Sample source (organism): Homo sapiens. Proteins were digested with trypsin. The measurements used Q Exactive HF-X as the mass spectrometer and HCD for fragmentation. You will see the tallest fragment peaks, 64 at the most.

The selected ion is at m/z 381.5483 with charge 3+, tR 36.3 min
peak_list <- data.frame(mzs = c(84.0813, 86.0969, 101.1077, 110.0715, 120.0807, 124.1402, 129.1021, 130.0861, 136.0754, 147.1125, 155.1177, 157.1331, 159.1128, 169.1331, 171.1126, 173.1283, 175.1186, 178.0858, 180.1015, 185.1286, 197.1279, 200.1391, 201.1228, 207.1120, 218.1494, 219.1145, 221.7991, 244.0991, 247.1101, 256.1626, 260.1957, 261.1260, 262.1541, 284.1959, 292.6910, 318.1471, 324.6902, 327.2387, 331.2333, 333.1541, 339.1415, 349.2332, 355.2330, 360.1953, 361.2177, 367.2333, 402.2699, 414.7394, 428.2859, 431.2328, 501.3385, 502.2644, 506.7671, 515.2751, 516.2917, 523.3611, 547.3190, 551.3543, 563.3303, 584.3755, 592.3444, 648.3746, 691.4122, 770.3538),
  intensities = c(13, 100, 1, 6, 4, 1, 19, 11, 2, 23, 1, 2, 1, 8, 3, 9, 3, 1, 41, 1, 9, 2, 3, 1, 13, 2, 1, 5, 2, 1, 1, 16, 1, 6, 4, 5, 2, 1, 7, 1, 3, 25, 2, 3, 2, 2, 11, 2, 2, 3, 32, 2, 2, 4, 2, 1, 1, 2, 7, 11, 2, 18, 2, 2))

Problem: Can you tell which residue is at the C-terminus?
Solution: Lysine, written K.

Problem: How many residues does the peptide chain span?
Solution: A total of 10 residues.

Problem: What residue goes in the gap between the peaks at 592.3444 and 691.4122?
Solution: Spacing 99.0678 -> valine (V), residue mass 99.0684.

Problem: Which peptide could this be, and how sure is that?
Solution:
* LSNHVFNALK, 99%

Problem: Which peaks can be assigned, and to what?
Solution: 147.1125: y1, 260.1957: y2, 331.2333: y3, 592.3444: y5, 691.4122: y6, 414.7394: y7++, 515.2751: y9++, 201.1228: b2, 129.1021: y1-H2O, 130.0861: y1-NH3, 506.7671: y9-NH3++, 173.1283: a2, 333.1541: FNA internal, 339.1415: SNH internal, 84.0813: immonium K-NH3, 86.0969: immonium L/I, 101.1077: immonium K, 110.0715: immonium H, 120.0807: immonium F
Another precursor seems to contribute: LM(ox)VALAK, 2+, precursor 381.23. Ions: 218.1494: y2, 261.1260: b2, 360.1953: b3, 402.2699: y4, 431.2328: b4, 501.3385: y5, 648.3746: y6